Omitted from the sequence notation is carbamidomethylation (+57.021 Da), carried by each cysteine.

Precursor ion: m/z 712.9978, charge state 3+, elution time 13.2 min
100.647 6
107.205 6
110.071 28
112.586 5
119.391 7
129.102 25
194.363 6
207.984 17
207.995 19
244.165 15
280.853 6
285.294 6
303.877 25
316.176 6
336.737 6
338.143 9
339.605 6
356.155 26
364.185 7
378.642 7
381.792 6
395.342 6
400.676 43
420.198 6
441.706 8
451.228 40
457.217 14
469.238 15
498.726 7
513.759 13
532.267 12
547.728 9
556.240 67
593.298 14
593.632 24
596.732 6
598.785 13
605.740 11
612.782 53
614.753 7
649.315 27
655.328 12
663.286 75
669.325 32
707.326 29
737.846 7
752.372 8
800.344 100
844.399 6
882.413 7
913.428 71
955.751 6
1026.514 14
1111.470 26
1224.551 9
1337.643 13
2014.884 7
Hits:
- DEN(deam)KRTHNDIIHNENMR	75%
- something unlisted	25%
Fragment ions: y3 420.198, y5 663.286, y6 800.344, y6++ 400.676, y7 913.428, y7++ 457.217, y8 1026.514, y8++ 513.759, y14+++ 593.298, b7 882.413, b7++ 441.706, b8++ 498.726, b9 1111.470, b9++ 556.240, b10 1224.551, b10++ 612.782, b11 1337.643, b11++ 669.325, b12++ 737.846, b9-NH3++ 547.728, precursor-NH3+++ 707.326, imm H 110.071, y14+++ iso1 593.632

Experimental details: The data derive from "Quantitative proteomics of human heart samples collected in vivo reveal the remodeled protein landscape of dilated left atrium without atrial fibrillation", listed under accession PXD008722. This one is from Homo sapiens. Experimental condition: material: right atrium biopsy; clinical group: mitral valve regurgitation; fraction: 1. The enzyme used for digestion was trypsin. Recorded with HCD fragmentation (instrument: Q Exactive).